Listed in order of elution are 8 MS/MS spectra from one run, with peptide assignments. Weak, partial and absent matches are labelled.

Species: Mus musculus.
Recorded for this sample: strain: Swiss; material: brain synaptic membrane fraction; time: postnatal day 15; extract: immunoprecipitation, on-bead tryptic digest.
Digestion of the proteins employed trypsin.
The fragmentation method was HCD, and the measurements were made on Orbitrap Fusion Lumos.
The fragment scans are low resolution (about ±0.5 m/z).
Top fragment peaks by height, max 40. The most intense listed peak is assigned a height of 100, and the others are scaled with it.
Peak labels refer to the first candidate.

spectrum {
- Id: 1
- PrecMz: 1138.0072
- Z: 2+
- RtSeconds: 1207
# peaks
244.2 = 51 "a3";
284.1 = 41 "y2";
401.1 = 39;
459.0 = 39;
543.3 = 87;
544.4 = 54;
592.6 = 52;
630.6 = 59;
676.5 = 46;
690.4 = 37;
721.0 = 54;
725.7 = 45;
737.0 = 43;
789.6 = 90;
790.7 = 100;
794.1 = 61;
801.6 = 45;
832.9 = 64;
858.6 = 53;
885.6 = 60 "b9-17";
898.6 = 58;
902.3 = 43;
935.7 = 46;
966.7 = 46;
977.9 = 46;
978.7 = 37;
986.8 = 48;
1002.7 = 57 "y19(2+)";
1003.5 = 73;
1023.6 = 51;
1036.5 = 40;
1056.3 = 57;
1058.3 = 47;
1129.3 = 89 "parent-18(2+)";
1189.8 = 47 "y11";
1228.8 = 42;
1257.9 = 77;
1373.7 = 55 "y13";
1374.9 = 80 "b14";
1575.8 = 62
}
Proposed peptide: SALEGQDSNPSSSNSSQDSLHK (fairly high)

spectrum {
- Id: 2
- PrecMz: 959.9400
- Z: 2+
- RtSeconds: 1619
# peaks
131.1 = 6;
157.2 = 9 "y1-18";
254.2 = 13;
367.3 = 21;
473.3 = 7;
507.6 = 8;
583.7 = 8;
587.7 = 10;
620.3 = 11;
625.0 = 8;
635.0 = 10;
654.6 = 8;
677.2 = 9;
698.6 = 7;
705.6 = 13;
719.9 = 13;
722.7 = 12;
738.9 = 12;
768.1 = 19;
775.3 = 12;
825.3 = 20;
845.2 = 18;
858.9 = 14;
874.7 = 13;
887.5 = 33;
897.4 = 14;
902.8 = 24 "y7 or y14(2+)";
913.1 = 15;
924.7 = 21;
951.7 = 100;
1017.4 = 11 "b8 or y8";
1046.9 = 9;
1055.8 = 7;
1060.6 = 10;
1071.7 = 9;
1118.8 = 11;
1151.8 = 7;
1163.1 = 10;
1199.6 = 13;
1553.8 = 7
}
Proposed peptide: DMELEHFDERDKAQR (low)

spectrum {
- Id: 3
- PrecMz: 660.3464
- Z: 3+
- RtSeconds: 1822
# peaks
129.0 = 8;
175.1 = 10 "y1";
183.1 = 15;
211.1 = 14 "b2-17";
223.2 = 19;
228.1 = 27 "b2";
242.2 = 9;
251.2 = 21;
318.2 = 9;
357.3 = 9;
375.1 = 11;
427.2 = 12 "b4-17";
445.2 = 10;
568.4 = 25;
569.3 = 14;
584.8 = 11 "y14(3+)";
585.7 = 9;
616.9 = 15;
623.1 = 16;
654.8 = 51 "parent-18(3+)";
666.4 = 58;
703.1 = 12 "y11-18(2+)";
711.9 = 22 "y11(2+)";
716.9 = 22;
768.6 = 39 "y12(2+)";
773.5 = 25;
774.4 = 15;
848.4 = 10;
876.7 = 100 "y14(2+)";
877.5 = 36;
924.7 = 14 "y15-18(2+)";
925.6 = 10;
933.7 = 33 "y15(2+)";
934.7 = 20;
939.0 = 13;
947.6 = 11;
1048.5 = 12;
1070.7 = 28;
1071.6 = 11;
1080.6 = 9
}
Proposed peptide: LNSELQQQLKEVHQER (fairly high)

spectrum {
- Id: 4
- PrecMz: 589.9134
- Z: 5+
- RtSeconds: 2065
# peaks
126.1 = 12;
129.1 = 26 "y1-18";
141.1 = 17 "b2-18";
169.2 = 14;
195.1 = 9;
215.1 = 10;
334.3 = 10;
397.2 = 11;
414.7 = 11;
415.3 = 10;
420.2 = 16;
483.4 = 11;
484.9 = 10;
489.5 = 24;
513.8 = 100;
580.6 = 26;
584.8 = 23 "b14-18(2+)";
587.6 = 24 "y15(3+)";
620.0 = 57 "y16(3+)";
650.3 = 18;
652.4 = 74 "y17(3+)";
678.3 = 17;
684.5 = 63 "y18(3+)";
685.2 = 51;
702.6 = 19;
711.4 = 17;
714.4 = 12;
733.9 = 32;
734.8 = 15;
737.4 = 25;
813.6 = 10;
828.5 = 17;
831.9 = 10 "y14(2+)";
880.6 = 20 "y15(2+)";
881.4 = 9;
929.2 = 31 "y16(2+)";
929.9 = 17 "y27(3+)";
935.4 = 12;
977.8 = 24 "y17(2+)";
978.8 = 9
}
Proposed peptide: SAPAQGGSAPAPPPPPTHTVQHEGFLLRK (fairly high)

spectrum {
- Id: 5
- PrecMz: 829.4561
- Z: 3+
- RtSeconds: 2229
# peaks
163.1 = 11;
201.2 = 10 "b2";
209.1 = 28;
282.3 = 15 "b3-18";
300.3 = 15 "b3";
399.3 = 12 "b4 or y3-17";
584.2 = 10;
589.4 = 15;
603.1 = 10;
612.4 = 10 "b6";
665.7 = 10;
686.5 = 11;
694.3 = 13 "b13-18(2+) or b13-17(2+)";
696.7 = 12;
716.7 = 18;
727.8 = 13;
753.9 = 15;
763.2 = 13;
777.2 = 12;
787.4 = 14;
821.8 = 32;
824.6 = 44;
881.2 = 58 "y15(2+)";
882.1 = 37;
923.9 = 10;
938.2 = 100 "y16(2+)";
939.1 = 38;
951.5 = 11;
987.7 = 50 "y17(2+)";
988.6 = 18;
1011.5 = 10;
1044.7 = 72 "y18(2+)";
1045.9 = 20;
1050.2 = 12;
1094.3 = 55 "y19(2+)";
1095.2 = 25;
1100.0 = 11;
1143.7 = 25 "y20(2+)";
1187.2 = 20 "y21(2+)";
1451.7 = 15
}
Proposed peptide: ISVVNVNPTNIRPHSDTPEIRK (fairly high)

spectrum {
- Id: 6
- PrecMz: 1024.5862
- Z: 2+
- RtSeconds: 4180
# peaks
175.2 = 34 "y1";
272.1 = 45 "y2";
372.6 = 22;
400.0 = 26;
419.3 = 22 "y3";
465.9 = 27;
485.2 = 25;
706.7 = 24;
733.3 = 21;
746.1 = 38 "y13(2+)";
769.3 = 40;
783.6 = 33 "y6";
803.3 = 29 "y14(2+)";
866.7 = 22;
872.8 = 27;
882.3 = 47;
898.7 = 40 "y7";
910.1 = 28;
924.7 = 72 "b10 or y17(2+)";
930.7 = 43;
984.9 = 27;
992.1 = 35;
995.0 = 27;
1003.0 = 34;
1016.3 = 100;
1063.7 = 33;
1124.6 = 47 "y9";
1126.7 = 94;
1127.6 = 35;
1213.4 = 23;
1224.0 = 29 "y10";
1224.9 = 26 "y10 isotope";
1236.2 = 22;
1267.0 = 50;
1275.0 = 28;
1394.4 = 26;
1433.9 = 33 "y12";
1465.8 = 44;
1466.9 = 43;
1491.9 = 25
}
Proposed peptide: TVSGVNGPLVILDHVKFPR (high)

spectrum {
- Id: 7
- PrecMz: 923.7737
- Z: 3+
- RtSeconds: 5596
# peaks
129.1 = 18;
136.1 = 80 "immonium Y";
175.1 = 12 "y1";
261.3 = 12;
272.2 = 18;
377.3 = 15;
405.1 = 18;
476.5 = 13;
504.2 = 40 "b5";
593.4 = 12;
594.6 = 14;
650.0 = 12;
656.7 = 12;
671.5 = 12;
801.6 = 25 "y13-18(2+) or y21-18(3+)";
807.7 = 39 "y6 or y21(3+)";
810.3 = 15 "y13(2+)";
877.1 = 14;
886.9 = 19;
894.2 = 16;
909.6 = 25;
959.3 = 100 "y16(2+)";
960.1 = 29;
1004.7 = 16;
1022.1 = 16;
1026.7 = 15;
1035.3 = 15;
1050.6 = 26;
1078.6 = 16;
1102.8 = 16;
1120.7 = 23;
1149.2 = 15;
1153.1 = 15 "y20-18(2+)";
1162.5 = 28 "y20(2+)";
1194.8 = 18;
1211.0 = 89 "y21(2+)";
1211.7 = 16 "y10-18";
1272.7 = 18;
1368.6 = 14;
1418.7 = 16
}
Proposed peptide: DAYPGSYVPTVFENYTASFEIDKR (fairly high)

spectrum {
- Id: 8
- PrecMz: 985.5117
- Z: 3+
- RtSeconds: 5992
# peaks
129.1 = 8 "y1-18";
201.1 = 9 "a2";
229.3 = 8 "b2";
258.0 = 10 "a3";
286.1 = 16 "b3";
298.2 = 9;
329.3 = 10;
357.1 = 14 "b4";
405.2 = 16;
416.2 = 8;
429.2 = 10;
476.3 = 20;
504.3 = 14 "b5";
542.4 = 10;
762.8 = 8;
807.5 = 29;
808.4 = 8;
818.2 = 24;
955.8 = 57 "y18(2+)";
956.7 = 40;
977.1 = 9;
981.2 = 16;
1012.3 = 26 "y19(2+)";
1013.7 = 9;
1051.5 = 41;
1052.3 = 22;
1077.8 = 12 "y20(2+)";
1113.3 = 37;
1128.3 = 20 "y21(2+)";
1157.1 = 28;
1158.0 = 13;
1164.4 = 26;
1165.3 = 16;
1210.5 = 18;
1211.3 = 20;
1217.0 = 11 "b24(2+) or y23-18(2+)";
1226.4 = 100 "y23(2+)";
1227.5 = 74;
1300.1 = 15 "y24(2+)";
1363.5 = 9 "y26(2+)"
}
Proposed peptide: VEGAFPVTMLPGDGVGPELMHAVKEVFK (fairly high)